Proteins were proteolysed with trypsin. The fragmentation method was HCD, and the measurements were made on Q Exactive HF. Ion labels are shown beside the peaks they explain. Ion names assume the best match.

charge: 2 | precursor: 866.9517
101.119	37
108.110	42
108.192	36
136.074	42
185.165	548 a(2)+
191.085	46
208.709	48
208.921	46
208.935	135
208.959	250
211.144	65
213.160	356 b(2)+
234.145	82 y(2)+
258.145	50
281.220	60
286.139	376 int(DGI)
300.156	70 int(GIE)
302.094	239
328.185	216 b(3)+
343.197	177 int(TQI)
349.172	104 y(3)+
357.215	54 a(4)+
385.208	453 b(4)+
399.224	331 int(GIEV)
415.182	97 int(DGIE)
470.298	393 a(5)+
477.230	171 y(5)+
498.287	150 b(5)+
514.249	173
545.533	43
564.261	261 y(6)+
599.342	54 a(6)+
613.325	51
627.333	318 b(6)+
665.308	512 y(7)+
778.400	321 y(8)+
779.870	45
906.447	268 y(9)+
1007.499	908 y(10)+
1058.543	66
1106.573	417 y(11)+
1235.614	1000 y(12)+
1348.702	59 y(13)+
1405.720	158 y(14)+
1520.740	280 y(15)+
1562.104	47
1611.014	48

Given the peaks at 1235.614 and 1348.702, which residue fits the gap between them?
That is a gap of 113.088, so it matches leucine or isoleucine (L/I) (residue mass 113.084).

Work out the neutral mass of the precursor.
1731.889 Da, the result of (m/z minus 1.00728) times 2.

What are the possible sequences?
* LVDGIEVTQITSGADSK - very strong, 99%

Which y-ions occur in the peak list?
y2, y3, y5, y6, y7, y8, y9, y10, y11, y12, y13, y14 and y15.

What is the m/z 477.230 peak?
That's y(5)+ at m/z 477.230, in other words the last 5 residues (GADSK), charge 1+.

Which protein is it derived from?
Phosphoserine aminotransferase (serC, A0A3Q8CZB0, Liquorilactobacillus hordei), residues 112 to 128.